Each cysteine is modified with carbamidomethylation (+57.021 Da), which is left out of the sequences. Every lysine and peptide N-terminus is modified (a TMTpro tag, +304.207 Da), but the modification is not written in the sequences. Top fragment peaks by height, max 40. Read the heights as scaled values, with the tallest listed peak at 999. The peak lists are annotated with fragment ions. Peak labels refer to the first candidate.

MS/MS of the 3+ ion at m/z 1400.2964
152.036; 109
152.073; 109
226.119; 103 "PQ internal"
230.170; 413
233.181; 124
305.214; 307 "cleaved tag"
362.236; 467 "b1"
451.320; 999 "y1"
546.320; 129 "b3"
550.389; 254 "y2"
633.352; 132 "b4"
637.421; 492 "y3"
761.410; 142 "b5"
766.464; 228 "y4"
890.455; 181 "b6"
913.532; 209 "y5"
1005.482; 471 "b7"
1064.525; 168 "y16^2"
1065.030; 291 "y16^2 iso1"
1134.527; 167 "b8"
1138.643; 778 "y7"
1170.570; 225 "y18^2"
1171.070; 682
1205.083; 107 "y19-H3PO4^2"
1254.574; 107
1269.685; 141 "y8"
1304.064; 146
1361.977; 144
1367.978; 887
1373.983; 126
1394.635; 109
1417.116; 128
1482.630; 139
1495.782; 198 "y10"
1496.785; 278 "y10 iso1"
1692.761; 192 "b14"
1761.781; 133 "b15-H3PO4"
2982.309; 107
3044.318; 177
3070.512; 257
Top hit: GPSSQEDESGGLEDS[+79.9663]PDRGACSTPEMPQFESVK (98%)
Modified residues: phosphorylation on S15
Theoretical neutral mass: 4197.8641 Da
Precursor mass error: +0.8 ppm
Cleavages seen: 18 of 32
Source protein: Band 4.1-like protein 1 (Epb41l1, Q9Z2H5)
Order not fixed by the main ion series: P2-S3, S9-D14, P16-D17, R18-T23, P24-E25, P27-Q28

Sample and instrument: The sample analysed here came from Mus musculus. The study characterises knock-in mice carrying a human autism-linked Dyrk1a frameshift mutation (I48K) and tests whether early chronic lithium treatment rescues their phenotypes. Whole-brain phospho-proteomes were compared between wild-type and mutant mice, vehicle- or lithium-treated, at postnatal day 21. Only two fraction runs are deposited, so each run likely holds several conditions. Experimental condition: material: whole brain; time: postnatal day 21; extract: phosphopeptide immunoaffinity enrichment. Proteolytic enzyme: trypsin. These are HCD spectra acquired on Orbitrap Fusion.